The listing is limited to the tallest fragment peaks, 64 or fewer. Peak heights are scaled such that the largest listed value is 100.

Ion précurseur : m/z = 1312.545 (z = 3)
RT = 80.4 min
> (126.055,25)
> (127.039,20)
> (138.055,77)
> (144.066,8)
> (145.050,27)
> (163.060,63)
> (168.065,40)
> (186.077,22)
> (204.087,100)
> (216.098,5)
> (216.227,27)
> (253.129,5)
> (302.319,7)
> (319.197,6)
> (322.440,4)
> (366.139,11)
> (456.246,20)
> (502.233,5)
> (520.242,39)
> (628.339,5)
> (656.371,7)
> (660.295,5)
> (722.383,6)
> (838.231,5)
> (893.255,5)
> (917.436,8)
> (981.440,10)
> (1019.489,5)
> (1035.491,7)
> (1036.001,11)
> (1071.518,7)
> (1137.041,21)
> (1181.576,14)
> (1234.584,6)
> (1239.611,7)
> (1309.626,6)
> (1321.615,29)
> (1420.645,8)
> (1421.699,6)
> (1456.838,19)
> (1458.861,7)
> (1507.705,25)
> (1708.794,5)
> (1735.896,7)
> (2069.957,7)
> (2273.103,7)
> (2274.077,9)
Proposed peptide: TN[Glycan:HexNAc2Hex9]FSLSVSYNWDTHVTAK with an M+1 precursor
Probability correct: 0.90
Close rivals: nothing close
Mods: an N-glycan of composition HexNAc2Hex9 on N2
Theoretical neutral mass: 3933.6196 Da
Backbone bonds with an ion: 7 of 17
Species: Mus musculus
Order taken from the database: T1-N2, F3-L5, S6-V7, N10-D12, T13-V15, T16-K18
Assignments:
138.055  ox HexNAc fragment
144.066  ox HexNAc fragment
168.065  ox HexNAc-2H2O
186.077  ox HexNAc-H2O
204.087  ox HexNAc
216.098  b2
319.197  y3
366.139  ox HexHexNAc
656.371  y6
1035.491  Y0^2
1036.001  Y0^2+i
1071.518  y9
1137.041  Y1^2
1234.584  y10
1321.615  y11
1507.705  y13

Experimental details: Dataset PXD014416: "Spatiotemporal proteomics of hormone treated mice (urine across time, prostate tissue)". The sample is from Mus musculus. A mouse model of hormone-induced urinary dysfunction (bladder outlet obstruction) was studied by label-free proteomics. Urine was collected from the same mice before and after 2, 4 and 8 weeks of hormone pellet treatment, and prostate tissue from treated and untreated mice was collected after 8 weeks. The proteins had been digested by trypsin. Acquisition details: instrument Q Exactive, fragmentation HCD.